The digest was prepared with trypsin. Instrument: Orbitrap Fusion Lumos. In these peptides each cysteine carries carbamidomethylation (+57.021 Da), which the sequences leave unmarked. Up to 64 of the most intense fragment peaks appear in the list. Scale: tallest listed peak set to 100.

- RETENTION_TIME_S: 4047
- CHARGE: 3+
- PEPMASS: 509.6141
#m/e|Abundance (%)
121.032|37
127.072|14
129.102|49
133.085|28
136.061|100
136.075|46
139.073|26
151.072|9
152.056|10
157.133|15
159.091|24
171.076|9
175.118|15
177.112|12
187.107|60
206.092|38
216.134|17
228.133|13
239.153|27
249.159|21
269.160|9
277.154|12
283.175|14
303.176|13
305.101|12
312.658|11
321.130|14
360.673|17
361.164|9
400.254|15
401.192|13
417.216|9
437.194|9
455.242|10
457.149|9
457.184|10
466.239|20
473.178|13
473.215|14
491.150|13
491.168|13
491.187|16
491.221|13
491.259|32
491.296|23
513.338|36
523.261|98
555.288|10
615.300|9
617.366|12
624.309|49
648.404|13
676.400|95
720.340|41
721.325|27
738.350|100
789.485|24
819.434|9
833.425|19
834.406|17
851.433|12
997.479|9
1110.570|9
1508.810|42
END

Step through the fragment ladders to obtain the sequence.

Neutral mass 1525.820 Da (precursor m/z 509.6141, 3+).

y ladder as read from the C-terminus, with water plus a proton (19.018) as the base:
y1 175.118: +156.100 = R
y2 303.176: +128.058 = Q
y3 466.239: +163.063 = Y
y4 523.261: +57.022 = G
y5 624.309: +101.048 = T
y6 738.350: +114.041 = N
y7 851.433: +113.083 = L/I
MH+ exceeds the last y ion by 675.39, corresponding to a gap of unknown composition

Take a proton (1.007) as the start and read the b series from the N-terminus:
b2 216.134: +215.127 = perhaps K + S (order unknown)
b4 400.254: +184.120 = perhaps A + L/I (order unknown)
b5 513.338: +113.084 = L/I
b6 676.400: +163.062 = Y
b7 789.485: +113.085 = L/I

Partial sequence: [gap 215.127][gap 184.120]LYLNTGYQR. Each L may be isoleucine.

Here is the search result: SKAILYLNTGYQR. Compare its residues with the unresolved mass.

Gap 215.127 -> SK (215.127)
Gap 184.120 -> AI (184.121)
Whole peptide: calculated 1525.825 Da, measured 1525.820.

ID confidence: near certain
Fragment ions: 175.12 y1 | 303.18 y2 | 466.24 y3 | 523.26 y4 | 624.31 y5 | 312.66 y5^2+ | 738.35 y6 | 851.43 y7 | 216.13 b2 | 400.25 b4 | 513.34 b5 | 676.40 b6 | 789.49 b7 | 720.34 y6-H2O | 721.33 y6-NH3 | 360.67 y6-H2O^2+ | 361.16 y6-NH3^2+ | 833.43 y7-H2O | 834.41 y7-NH3 | 417.22 y7-H2O^2+ | 997.48 y8-NH3 | 555.29 y9-H2O^2+ | 269.16 b3-H2O | 648.40 a6 | 228.13 int. LN | 249.16 int. LY-CO | 277.15 int. LY | 136.08 Y immonium